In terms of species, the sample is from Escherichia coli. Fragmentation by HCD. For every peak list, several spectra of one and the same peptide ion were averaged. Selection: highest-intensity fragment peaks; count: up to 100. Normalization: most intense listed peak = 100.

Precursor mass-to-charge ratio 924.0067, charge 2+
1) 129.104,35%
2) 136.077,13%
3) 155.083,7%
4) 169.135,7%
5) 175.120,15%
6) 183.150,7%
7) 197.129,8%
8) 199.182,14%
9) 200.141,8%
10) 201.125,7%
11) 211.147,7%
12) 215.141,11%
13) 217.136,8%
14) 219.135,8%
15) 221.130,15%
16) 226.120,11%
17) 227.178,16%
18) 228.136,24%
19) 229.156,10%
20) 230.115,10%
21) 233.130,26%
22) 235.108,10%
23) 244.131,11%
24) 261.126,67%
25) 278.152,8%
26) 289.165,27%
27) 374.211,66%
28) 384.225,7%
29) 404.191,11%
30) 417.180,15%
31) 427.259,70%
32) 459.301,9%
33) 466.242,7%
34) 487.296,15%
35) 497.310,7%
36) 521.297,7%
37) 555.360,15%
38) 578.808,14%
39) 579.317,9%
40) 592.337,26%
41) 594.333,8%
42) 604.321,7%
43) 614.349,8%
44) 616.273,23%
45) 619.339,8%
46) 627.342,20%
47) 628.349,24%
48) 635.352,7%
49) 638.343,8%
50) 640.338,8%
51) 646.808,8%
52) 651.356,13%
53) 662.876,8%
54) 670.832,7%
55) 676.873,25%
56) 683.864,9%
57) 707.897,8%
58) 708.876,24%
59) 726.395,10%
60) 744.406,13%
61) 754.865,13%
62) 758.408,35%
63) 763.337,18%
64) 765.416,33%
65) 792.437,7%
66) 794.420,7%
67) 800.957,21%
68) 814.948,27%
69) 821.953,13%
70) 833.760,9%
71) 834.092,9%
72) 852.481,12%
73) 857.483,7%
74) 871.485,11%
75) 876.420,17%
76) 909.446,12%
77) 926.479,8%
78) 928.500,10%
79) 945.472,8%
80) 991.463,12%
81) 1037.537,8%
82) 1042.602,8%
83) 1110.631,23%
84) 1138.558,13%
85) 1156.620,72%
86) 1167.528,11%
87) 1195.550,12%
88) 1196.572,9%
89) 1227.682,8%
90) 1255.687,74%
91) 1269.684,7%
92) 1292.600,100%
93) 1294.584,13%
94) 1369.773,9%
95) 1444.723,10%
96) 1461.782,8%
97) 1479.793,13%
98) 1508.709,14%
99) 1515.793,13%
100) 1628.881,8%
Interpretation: DFGKRPQVLDVPYLLS [0.99]
Mods: none | Theoretical neutral mass: 1845.9989 Da | Cleavages seen: 9 of 15 | Order taken from the database: D1-R5, P6-V8
Explained peaks:
1255.687 b11+
1156.620 b10+
427.259 VLDV internal
374.211 PYL internal
758.408 b13++
814.948 b14++
592.337 y5+
676.873 b12++
628.349 b11++
487.296 PYLL internal
578.808 b10++
136.077 imm Y
1515.793 b13+
871.485 b15++
928.500 b8+
235.108 a2+
579.317 b10++ iso1
219.135 y2+
1628.881 b14+
1227.682 a11+
619.339 b11-H2O++
857.483 y15-H2O++
604.321 b5+
521.297 b9++
201.125 y2-H2O+